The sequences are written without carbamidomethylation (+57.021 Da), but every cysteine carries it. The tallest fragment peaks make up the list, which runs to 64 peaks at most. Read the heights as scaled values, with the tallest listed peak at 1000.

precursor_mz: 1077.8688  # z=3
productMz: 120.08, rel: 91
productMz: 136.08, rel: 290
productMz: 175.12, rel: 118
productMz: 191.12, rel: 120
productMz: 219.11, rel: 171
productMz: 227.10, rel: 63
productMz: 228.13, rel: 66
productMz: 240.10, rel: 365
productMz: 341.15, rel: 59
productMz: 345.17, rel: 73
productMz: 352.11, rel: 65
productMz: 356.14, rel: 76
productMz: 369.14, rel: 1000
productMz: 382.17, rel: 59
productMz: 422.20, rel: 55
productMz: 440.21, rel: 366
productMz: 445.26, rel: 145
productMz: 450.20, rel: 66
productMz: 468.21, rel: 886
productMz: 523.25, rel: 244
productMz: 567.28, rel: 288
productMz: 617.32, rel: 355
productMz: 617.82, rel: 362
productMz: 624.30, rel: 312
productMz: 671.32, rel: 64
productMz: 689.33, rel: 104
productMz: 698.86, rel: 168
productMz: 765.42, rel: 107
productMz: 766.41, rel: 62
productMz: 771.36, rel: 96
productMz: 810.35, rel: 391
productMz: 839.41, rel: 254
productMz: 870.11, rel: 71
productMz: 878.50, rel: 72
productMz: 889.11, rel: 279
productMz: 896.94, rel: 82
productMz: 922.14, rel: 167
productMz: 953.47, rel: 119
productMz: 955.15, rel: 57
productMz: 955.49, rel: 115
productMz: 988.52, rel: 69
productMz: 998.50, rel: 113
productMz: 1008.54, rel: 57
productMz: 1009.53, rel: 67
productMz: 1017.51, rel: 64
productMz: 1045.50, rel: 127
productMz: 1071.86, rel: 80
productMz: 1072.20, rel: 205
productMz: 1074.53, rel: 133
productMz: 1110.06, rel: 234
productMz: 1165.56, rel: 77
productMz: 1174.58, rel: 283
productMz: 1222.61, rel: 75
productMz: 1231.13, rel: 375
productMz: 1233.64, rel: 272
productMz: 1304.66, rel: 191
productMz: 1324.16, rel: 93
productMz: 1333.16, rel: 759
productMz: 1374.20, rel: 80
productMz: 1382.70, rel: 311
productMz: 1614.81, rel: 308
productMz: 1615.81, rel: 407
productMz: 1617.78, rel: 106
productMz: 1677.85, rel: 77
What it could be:
* [Gln->pyro-Glu]-QQEVVGFLEANKIDFKELDIAGDEDNRR (99%)
PTMs: cyclisation to pyroglutamate on the N-terminus
Elemental formula: C140H219N39O49
Calculated mass: 3230.5844 Da
Error: +0.1 ppm
Intensity explained: 62%
From protein: SH3 domain-binding glutamic acid-rich protein (SH3BGR, P55822)
Position in protein: 83-110
Precursor neutral mass: 3230.585 Da
Identified fragments:
productMz: 120.08, rel: 91, ann: F immonium
productMz: 136.08, rel: 290, ann: ?
productMz: 175.12, rel: 118, ann: y1
productMz: 191.12, rel: 120, ann: ?
productMz: 219.11, rel: 171, ann: ?
productMz: 227.10, rel: 63, ann: ?
productMz: 228.13, rel: 66, ann: ?
productMz: 240.10, rel: 365, ann: b2
productMz: 341.15, rel: 59, ann: a3
productMz: 345.17, rel: 73, ann: y5^2
productMz: 352.11, rel: 65, ann: b3-NH3
productMz: 356.14, rel: 76, ann: ?
productMz: 369.14, rel: 1000, ann: b3
productMz: 382.17, rel: 59, ann: ?
productMz: 422.20, rel: 55, ann: ?
productMz: 440.21, rel: 366, ann: a4
productMz: 445.26, rel: 145, ann: y3
productMz: 450.20, rel: 66, ann: b4-H2O
productMz: 468.21, rel: 886, ann: b4
productMz: 523.25, rel: 244, ann: y9^2
productMz: 567.28, rel: 288, ann: b5
productMz: 617.32, rel: 355, ann: ?
productMz: 617.82, rel: 362, ann: ?
productMz: 624.30, rel: 312, ann: b6
productMz: 671.32, rel: 64, ann: y5-H2O
productMz: 689.33, rel: 104, ann: y5
productMz: 698.86, rel: 168, ann: ?
productMz: 765.42, rel: 107, ann: ?
productMz: 766.41, rel: 62, ann: ?
productMz: 771.36, rel: 96, ann: b7
productMz: 810.35, rel: 391, ann: ?
productMz: 839.41, rel: 254, ann: y14^2
productMz: 870.11, rel: 71, ann: ?
productMz: 878.50, rel: 72, ann: ?
productMz: 889.11, rel: 279, ann: ?
productMz: 896.94, rel: 82, ann: ?
productMz: 922.14, rel: 167, ann: ?
productMz: 953.47, rel: 119, ann: y16^2
productMz: 955.15, rel: 57, ann: ?
productMz: 955.49, rel: 115, ann: ?
productMz: 988.52, rel: 69, ann: ?
productMz: 998.50, rel: 113, ann: ?
productMz: 1008.54, rel: 57, ann: ?
productMz: 1009.53, rel: 67, ann: ?
productMz: 1017.51, rel: 64, ann: y17^2
productMz: 1045.50, rel: 127, ann: y9
productMz: 1071.86, rel: 80, ann: prec-H2O^3
productMz: 1072.20, rel: 205, ann: prec-NH3^3
productMz: 1074.53, rel: 133, ann: y18^2
productMz: 1110.06, rel: 234, ann: y19^2
productMz: 1165.56, rel: 77, ann: y20-H2O^2
productMz: 1174.58, rel: 283, ann: y20^2
productMz: 1222.61, rel: 75, ann: y21-NH3^2
productMz: 1231.13, rel: 375, ann: y21^2
productMz: 1233.64, rel: 272, ann: ?
productMz: 1304.66, rel: 191, ann: y22^2
productMz: 1324.16, rel: 93, ann: y23-H2O^2
productMz: 1333.16, rel: 759, ann: y23^2
productMz: 1374.20, rel: 80, ann: ?
productMz: 1382.70, rel: 311, ann: y24^2
productMz: 1614.81, rel: 308, ann: ?
productMz: 1615.81, rel: 407, ann: ?
productMz: 1617.78, rel: 106, ann: ?
productMz: 1677.85, rel: 77, ann: ?

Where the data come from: organism=Homo sapiens. Cleavage enzyme: trypsin. Dissociation method: HCD.